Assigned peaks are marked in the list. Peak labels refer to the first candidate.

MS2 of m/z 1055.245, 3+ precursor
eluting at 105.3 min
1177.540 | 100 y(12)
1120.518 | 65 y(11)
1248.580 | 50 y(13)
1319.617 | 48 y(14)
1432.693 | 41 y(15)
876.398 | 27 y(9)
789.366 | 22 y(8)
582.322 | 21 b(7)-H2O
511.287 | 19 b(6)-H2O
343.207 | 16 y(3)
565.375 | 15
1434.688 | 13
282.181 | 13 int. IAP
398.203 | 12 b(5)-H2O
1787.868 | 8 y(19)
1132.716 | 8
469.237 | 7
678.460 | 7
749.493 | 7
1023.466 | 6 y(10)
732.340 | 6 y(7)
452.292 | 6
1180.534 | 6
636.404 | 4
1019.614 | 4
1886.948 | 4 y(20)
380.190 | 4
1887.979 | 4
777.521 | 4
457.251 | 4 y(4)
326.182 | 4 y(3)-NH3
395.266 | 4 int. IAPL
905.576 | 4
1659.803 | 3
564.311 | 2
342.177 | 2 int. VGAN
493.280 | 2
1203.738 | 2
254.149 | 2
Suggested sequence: GSLGTIAPLAIGLIVGANILAAGPFSGGSMNPAR
Estimated confidence: fairly confident
Also possible: -
Modified residues: none
Chemical formula: C141H235N39O41S
Theoretical neutral mass: 3162.7223 Da
Share of listed intensity explained: 82%
Backbone bonds with an ion: 13 of 33
Measured neutral mass: 3162.713 Da
Order taken from the database: G1-I14, G16-I19, G28-M30, P32-R34

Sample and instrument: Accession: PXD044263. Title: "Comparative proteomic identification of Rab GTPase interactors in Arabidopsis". The material is from Arabidopsis thaliana. The sample: strain: Col-0; material: roots; treatment: naphthyl acetic acid; dose: 5 µM; time: 3 days after treatment (17 days growth); medium: 0.3x Murashige and Skoog, 1% sucrose, liquid; extract: anti-GFP co-immunoprecipitation of crosslinked microsomes. Protease: trypsin. The measurements were made on Q Exactive.